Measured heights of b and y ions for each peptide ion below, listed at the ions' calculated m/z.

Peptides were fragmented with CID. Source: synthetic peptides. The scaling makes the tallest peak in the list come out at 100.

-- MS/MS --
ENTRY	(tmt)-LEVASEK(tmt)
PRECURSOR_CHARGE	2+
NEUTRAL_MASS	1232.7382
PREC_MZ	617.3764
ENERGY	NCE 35
# mass/charge	int [%]	ion
343.254	34	b1
376.276	59	y1
446.253	12	y6^2
472.297	100	b2
505.318	14	y2
571.365	65	b3
592.350	57	y3
642.402	43	b4
663.387	83	y4
729.434	15	b5
762.456	77	y5
858.477	34	b6
891.498	71	y6

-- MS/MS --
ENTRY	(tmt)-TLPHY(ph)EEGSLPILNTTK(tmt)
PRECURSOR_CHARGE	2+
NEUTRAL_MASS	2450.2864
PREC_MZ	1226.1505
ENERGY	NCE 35
# mass/charge	int [%]	ion
376.276	9	y1
444.302	23	b2
477.323	8	y2
578.371	8	y3
678.414	7	b4
692.414	18	y4
718.837	2	b10^2
805.498	25	y5
823.905	2	b12^2
880.447	1	b13^2
918.582	5	y6
921.443	7	b5
937.469	2	b14^2
955.977	8	y14^2
1004.503	14	y15^2
1015.635	100	y7
1050.486	10	b6
1061.045	5	y16^2
1128.719	20	y8
1179.528	27	b7
1215.751	3	y9
1236.550	5	b8
1272.772	27	y10
1323.582	3	b9
1401.815	14	y11
1436.666	20	b10
1530.858	8	y12
1533.719	2	b11
1646.803	12	b12
1759.887	8	b13
1773.887	6	y13
1873.930	7	b14
1910.946	9	y14
1974.978	1	b15

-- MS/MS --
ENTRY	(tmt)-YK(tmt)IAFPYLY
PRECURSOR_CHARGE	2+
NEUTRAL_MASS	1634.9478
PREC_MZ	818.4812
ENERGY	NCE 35
# mass/charge	int [%]	ion
295.165	2	y2
467.810	16	b4^2
541.344	42	b5^2
555.281	11	y4
589.871	9	b6^2
671.402	89	b7^2
702.350	5	y5
727.944	100	b8^2
750.491	3	b2
863.576	5	b3
934.613	14	b4
1081.681	39	b5
1243.729	1	y8
1341.797	2	b7

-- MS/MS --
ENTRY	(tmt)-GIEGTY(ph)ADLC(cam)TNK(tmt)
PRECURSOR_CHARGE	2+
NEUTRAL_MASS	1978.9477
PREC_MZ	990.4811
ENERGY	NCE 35
# mass/charge	int [%]	ion
287.192	5	b1
376.276	18	y1
400.276	22	b2
490.319	13	y2
529.318	65	b3
586.340	12	b4
591.366	14	y3
687.387	9	b5
751.397	19	y4
847.389	8	y12^2
864.481	100	y5
930.417	9	b6
979.508	8	y6
1001.454	5	b7
1050.545	14	y7
1116.481	72	b8
1229.565	12	b9
1293.575	6	y8
1389.596	6	b10
1394.622	10	y9
1451.644	40	y10
1490.644	1	b11
1580.687	3	y11
1604.687	11	b12

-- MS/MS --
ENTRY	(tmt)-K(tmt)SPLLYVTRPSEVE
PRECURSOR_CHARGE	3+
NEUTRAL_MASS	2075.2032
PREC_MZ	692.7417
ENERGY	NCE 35
# mass/charge	int [%]	ion
247.129	3	y2
294.218	6	b1^2
337.734	17	b2^2
386.260	4	b3^2
442.802	67	b4^2
499.344	100	b5^2
560.256	9	y5
580.876	87	b6^2
587.428	10	b1
630.410	44	b7^2
674.460	6	b2
680.934	13	b8^2
701.882	1	y12^2
716.357	8	y6
758.984	28	b9^2
817.405	33	y7
851.027	4	b11^2
884.597	8	b4
915.548	46	b12^2
916.473	47	y8
965.082	19	b13^2
997.681	9	b5
1079.537	51	y9
1160.744	4	b6
1192.621	22	y10
1259.813	1	b7
1305.705	3	y11
1402.758	12	y12
1489.790	5	y13

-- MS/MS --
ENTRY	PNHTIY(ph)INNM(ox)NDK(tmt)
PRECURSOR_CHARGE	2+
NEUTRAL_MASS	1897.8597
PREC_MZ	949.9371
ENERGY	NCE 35
# mass/charge	int [%]	ion
376.276	8	y1
450.210	1	b4
491.303	1	y2
563.294	2	b5
605.346	2	y3
752.381	2	y4
806.323	3	b6
844.389	13	y11^2
866.424	5	y5
901.411	100	y12^2
919.407	12	b7
980.467	5	y6
1033.450	2	b8
1093.551	5	y7
1147.493	1	b9
1336.581	6	y8
1408.572	1	b11
1449.665	2	y9
1523.599	2	b12
1550.712	1	y10

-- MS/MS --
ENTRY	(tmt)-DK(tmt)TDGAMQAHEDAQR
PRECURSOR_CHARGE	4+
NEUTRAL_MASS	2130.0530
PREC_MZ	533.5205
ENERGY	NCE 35
# mass/charge	int [%]	ion
175.119	4	y1
303.178	2	y2
345.197	4	b1
351.731	2	b2^2
374.215	26	y3
378.175	32	y6^2
402.255	1	b3^2
413.694	6	y7^2
459.768	56	b4^2
477.209	1	y13^3
477.723	2	y8^2
488.279	6	b5^2
489.242	29	y4
505.266	21	b10^3
523.798	46	b6^2
543.243	2	y9^2
548.280	22	b11^3
586.622	21	b12^3
589.318	25	b7^2
596.295	7	y14^3
607.273	14	y11^2
610.302	15	b13^3
618.284	49	y5
653.347	100	b8^2
664.786	1	y12^2
688.866	81	b9^2
715.310	1	y13^2
755.343	23	y6
757.395	4	b10^2
826.380	10	y7
954.439	2	y8

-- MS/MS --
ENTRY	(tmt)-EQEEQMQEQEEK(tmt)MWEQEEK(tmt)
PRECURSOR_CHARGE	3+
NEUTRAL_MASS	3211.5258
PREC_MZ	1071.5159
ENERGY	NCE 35
# mass/charge	int [%]	ion
359.213	11	b1
376.276	78	y1
487.271	11	b2
505.318	33	y2
616.314	33	b3
634.361	11	y3
745.357	56	b4
762.419	67	y4
783.424	44	y8^2
847.945	33	y9^2
873.415	44	b5
891.462	44	y5
912.466	22	y10^2
976.495	44	y11^2
1002.983	67	b12^2
1004.456	56	b6
1041.017	100	y12^2
1077.541	22	y6
1132.514	33	b7
1161.543	33	b14^2
1170.566	33	y14^2
1208.582	44	y7
1226.064	78	b15^2
1234.596	33	y15^2
1261.557	33	b8
1290.093	44	b16^2
1299.117	22	y16^2
1354.615	67	b17^2
1363.638	22	y17^2
1389.615	22	b9
1419.136	44	b18^2
1427.667	44	y18^2
1518.658	22	b10
1647.701	33	b11

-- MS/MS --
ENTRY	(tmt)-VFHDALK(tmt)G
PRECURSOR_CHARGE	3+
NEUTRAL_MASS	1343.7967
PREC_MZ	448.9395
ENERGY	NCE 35
# mass/charge	int [%]	ion
307.187	17	b3^2
329.239	4	b1
364.700	96	b4^2
400.219	100	b5^2
433.297	47	y2
435.256	3	y6^2
456.761	9	b6^2
476.307	13	b2
546.381	27	y3
613.366	6	b3
617.418	18	y4
732.445	9	y5

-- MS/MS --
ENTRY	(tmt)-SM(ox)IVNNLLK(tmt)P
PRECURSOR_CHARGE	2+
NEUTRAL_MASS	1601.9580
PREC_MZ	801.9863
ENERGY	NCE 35
# mass/charge	int [%]	ion
473.328	6	y2
586.413	2	y3
676.390	2	b4
699.497	4	y4
744.455	100	b9^2
927.582	4	y6
1017.560	2	b7
1026.651	4	y7
1130.644	6	b8

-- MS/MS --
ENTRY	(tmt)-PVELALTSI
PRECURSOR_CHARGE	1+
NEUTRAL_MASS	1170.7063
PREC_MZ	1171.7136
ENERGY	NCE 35
# mass/charge	int [%]	ion
426.291	6	b2
555.334	30	b3
668.418	39	b4
739.455	92	b5
852.539	100	b6
953.587	84	b7
1040.619	27	b8

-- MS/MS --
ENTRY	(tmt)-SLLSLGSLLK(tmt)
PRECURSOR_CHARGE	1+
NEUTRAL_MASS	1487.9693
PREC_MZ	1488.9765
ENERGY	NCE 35
# mass/charge	int [%]	ion
430.286	11	b2
489.360	33	y2
543.370	54	b3
602.444	39	y3
630.402	64	b4
689.476	33	y4
743.486	57	b5
746.497	75	y5
800.508	57	b6
859.581	71	y6
887.540	100	b7
946.613	69	y7
1000.624	82	b8
1059.698	21	y8
1113.708	92	b9
1172.782	11	y9